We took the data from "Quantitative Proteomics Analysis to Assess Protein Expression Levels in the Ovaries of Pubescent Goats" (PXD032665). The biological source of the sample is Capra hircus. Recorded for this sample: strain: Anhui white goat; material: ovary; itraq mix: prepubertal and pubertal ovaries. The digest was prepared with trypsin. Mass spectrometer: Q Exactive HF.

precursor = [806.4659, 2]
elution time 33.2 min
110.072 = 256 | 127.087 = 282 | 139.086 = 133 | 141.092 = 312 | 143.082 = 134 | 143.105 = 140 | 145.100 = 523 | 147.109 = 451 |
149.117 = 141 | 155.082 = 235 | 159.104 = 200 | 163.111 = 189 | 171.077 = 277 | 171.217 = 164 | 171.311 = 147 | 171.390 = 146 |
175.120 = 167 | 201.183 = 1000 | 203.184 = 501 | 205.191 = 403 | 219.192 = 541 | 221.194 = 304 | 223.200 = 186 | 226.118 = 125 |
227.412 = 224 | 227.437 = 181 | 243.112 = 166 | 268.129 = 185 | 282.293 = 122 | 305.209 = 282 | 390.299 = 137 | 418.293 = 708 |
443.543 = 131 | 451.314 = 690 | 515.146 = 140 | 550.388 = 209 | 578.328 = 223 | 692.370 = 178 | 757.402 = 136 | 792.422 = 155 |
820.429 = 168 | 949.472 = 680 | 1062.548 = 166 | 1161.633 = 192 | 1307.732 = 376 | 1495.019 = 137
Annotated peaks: a(1) at 390.30; b(1) at 418.29; y(1) at 451.31; y(2) at 550.39; b(2) at 578.33; b(3) at 692.37; b(4) at 820.43; b(5) at 949.47; b(6) at 1062.55; b(7) at 1161.63
Top candidate: (itraq8)-IC(cam)NQEIVK(itraq8), probability 0.99
Modifications: an iTRAQ 8-plex tag on the N-terminus, carbamidomethylation on C2 and an iTRAQ 8-plex tag on K8; Chemical formula: C56[13C]14H122N18[15N]2O20S; Calculated mass: 1610.9275 Da; Matched intensity: 27%; Backbone bonds with an ion: 7 of 7; Protein's organism: Capra hircus; Observed mass: 1610.917 Da